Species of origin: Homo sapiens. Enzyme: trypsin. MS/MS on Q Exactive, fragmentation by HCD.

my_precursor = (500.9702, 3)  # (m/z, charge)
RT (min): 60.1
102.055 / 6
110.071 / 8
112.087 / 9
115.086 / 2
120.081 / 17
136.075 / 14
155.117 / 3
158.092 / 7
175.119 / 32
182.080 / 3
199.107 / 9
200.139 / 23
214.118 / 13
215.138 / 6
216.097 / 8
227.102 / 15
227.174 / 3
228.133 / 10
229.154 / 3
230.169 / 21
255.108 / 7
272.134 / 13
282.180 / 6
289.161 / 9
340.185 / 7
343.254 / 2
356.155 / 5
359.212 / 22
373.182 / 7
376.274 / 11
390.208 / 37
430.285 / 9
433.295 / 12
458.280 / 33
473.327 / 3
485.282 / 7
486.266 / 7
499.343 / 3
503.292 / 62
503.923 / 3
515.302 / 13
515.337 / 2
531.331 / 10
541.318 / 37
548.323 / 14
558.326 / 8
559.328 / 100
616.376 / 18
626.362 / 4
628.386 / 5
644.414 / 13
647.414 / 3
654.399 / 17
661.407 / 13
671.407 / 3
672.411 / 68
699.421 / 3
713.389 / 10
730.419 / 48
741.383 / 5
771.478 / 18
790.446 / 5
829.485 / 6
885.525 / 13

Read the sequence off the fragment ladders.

The neutral mass calculated from the precursor m/z 500.9702 and charge 3+ is 1499.889 Da.

Take water plus a proton (19.018) as the start and read the y series from the C-terminus:
y1 175.119: +156.101 = R
y2 289.161: +114.042 = N
y3 390.208: +101.047 = T
y4 503.292: +113.084 = L/I
y5 616.376: +113.084 = L/I
y6 730.419: +114.043 = N
y7 829.485: +99.066 = V
The last y ion falls 671.41 short of MH+, which corresponds to a gap of unknown composition

b series | from N-terminus | start H+ (1.007):
b1 359.212: +358.205 = E with the terminal +229.16
b2 458.280: +99.068 = V
b3 559.328: +101.048 = T
b4 672.411: +113.083 = L/I
b5 771.478: +99.067 = V
b6 885.525: +114.047 = N

The peptide in the match is [+229.1629]-EVTIVNILTNR, at 1499.887 Da by calculation. The mass differences alone cannot distinguish L from I.

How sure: very strong, 99%
Fragment ions: 175.119 = y_1+; 289.161 = y_2+; 390.208 = y_3+; 503.292 = y_4+; 616.376 = y_5+; 730.419 = y_6+; 829.485 = y_7+; 359.212 = b_1+; 458.280 = b_2+; 559.328 = b_3+; 672.411 = b_4+; 771.478 = b_5+; 885.525 = b_6+; 158.092 = y_1-NH3+; 272.134 = y_2-NH3+; 373.182 = y_3-NH3+; 485.282 = y_4-H2O+; 486.266 = y_4-NH3+; 713.389 = y_6-NH3+; 541.318 = b_3-H2O+; 654.399 = b_4-H2O+; 430.285 = a_2+; 531.331 = a_3+; 644.414 = a_4+; 200.139 = NI-CO internal; 214.118 = VN internal; 215.138 = TI internal; 216.097 = TN internal; 227.174 = IL internal; 228.133 = NI internal; 102.055 = Imm-E; 112.087 = Imm-R-NH3; 230.169 = whole tag